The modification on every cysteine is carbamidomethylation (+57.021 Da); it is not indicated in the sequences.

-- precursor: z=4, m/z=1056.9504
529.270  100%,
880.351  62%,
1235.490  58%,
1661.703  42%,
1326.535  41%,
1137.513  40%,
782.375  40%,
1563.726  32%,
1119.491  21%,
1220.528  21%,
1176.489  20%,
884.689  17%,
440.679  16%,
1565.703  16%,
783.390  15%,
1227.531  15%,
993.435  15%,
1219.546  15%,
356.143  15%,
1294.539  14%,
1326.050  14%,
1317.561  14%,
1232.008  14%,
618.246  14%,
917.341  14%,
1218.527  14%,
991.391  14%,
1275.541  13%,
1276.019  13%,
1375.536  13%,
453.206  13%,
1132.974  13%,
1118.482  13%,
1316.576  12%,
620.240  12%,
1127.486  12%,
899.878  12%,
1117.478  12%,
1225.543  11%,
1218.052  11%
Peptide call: ASQPS(+79.97)PPAHEAGYSTLAQSYTSDHPSELPEEPSS(+79.97)PQER
Probability correct: 35%
Also possible: AS(+79.97)QPSPPAHEAGYSTLAQSYTSDHPSELPEEPSS(+79.97)PQER 5%; ASQPS(+79.97)PPAHEAGYSTLAQSYTSDHPSELPEEPS(+79.97)SPQER 5%
Observed mass: 4223.772 Da
Fragment ions (top candidate): 529.270 = y4+, 880.351 = y7+, 440.679 = y7++, 1235.490 = y10+, 618.246 = y10++, 1661.703 = y14+, 899.878 = y15++, 1132.974 = y19++, 1176.489 = y20++, 1276.019 = y22++, 1225.543 = y33+++, 782.375 = y7-H3PO4+, 991.391 = y8-H2O+, 1137.513 = y10-H3PO4+, 1563.726 = y14-H3PO4+, 1127.486 = y20-H3PO4++, 1232.008 = y21-NH3++, 453.206 = b5-H3PO4+, 356.143 = internal PEE

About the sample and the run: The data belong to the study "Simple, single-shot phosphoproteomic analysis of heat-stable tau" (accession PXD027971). Organisms in this study: Macaca mulatta and Rattus norvegicus. Protease for the digest: trypsin. Instrument | Q Exactive.